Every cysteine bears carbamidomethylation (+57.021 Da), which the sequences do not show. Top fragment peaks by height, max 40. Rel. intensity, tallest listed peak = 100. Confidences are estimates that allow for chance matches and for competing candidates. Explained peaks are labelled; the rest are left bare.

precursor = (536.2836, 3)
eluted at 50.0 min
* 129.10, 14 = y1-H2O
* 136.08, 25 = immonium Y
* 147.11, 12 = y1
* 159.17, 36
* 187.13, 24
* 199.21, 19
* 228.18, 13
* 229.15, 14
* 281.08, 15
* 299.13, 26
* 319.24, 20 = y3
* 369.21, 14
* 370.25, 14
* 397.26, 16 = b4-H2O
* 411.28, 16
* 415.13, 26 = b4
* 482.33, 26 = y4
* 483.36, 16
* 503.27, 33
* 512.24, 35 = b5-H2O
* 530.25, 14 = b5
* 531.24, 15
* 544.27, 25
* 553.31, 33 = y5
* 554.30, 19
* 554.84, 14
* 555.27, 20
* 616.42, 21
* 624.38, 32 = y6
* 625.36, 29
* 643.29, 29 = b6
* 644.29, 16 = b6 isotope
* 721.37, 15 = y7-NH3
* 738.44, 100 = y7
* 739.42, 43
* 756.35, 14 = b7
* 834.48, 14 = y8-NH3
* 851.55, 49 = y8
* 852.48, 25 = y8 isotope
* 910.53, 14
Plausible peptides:
* EDAVDLILNAAYTAK 99%
PTMs: none; Monoisotopic mass: 1605.8250 Da; Precursor mass error: +2.5 ppm; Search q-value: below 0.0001; Protein match: Polysaccharide biosynthesis protein CapD (Nmar_0117, A9A156); Residues: 206-220; Species: Nitrosopumilus maritimus; Precursor neutral mass: 1605.829 Da; Order not shown by the fragments: E1-V4, T13-A14

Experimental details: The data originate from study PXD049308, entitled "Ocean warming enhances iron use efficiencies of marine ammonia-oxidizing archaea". The sample was taken from Nitrosopumilus maritimus SCM1. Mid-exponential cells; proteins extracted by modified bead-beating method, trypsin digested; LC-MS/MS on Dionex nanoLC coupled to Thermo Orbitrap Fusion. Conditions of this sample: strain: SCM1; material: whole cells; medium: trace metal clean medium with 1 mM ammonia. The proteins were cleaved with trypsin. Instrument for these spectra: Orbitrap Fusion. Fragment tolerance: 0.5 m/z.